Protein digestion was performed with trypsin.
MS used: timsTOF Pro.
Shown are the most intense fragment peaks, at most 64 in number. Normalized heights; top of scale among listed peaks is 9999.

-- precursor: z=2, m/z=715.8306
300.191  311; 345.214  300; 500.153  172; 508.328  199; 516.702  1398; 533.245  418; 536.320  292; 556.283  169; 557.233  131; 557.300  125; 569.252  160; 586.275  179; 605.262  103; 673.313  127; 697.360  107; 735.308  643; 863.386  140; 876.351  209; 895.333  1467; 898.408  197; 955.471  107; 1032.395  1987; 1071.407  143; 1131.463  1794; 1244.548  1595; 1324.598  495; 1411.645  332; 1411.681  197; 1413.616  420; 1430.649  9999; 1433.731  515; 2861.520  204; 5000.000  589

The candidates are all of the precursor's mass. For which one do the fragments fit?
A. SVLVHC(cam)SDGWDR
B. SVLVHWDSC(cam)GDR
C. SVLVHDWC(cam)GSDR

The peptide is SVLVHC(cam)SDGWDR (A). Series b and y, matched ions: 10 for A, 7 for B and 7 for C.

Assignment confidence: high
What each peak is: {"b3": 300.191, "int(HC(cam)SD)": 500.153, "y8++": 516.702, "y4": 533.245, "b5": 536.320, "y9-H2O++": 557.233, "y6": 735.308, "y7": 895.333, "b8": 898.408, "y8": 1032.395, "y9": 1131.463, "y10": 1244.548, "parent": 1430.649}